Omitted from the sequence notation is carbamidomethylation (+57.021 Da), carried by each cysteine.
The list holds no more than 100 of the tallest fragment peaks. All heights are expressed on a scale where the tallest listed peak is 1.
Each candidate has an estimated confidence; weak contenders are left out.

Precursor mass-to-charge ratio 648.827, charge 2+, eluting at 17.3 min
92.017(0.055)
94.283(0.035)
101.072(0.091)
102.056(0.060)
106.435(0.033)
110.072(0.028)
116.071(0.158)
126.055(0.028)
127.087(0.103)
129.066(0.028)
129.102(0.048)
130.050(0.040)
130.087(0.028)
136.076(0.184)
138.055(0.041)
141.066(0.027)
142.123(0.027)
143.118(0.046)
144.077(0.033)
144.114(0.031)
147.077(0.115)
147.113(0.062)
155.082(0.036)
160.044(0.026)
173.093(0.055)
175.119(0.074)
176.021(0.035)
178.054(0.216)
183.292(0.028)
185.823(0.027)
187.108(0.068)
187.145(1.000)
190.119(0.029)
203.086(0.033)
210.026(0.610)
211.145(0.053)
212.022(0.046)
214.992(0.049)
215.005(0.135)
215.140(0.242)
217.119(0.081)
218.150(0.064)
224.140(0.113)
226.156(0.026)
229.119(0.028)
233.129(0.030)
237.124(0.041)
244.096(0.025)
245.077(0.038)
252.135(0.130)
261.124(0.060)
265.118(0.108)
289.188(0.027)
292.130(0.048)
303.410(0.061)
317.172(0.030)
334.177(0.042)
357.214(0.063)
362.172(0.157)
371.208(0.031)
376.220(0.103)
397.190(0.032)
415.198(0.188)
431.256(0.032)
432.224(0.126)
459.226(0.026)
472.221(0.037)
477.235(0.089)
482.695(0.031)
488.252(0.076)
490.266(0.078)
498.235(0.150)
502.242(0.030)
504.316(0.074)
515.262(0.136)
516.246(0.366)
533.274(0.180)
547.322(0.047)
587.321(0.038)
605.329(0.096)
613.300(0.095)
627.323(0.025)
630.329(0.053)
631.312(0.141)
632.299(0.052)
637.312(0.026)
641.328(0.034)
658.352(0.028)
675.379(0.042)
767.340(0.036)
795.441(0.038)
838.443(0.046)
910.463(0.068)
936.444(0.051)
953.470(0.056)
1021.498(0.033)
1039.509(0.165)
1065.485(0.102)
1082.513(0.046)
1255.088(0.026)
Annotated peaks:
- 147.113: y1 +K
- 218.150: y2 +A
- 289.188: y3 +A
- 376.220: y4 +S
- 547.322: y5 +K(carb)
- 675.379: y6 +Q
- 838.443: y7 +Y
- 953.470: y8 +D
- 477.235: y8++
- 1082.513: y9 +E
- 215.140: b2 +TL
- 129.102: y1-H2O
- 130.087: y1-NH3
- 658.352: y6-NH3
- 936.444: y8-NH3
- 1065.485: y9-NH3
- 187.145: a2
- 101.072: Imm-Q
- 102.056: Imm-E
- 136.076: Imm-Y
Matches:
* TLEDYQK(carb)SAAK (highly likely, 90%)
Formula: C55H89N15O21; Theoretical neutral mass: 1295.6357 Da; Explained intensity: 29%; Cleavages seen: 9 of 10; Protein: Protease Do (degP, A0A0S4KWP4); Protein positions: 471-481; Neutral mass: 1295.639 Da; Residues whose order the peaks leave open: T1-L2

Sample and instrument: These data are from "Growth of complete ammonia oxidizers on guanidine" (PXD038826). Source species: Candidatus Nitrospira inopinata. The digest was prepared with trypsin. Instrument and fragmentation method: Q Exactive HF, HCD.